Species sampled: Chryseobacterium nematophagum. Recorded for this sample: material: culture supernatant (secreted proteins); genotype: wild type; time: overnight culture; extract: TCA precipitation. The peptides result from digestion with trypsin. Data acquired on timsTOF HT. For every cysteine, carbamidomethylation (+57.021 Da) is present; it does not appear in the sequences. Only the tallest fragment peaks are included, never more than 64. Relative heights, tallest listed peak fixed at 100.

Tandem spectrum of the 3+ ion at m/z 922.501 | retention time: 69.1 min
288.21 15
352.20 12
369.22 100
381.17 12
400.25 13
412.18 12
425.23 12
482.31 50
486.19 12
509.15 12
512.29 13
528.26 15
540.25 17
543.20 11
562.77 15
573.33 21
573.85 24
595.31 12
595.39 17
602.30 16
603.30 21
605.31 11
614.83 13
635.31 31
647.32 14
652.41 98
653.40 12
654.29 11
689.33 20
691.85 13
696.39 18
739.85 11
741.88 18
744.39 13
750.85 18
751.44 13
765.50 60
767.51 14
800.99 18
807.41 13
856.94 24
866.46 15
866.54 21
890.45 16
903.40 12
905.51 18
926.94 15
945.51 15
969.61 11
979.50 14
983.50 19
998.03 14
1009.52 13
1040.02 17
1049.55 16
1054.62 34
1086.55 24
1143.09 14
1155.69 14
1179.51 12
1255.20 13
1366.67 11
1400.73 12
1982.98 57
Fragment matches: 369.22 [y3] | 482.31 [y4] | 595.39 [y5] | 652.41 [y6] | 765.50 [y7] | 866.54 [y8] | 1054.62 [y10] | 1155.69 [y11] | 602.30 [b6] | 689.33 [b7] | 352.20 [y3-NH3] | 1982.98 [b20-H2O]
Best match: IGM[Oxidation]GINSPDPSAILDLTSTTLGLLPPR
Confidence: probable, 90%
Modified residues: oxidation on M3
Elemental formula: C121H205N31O40S
Monoisotopic mass: 2764.4681 Da
Intensity explained: 39%
Bonds covered: 10 of 26
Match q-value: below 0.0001
From protein: Fibrobacter succinogenes major paralogous domain-containing protein (D1632_06130, A0A3M7LB12)
Residues: 143-169
Protein's organism: Chryseobacterium nematophagum
Neutral mass: 2764.481 Da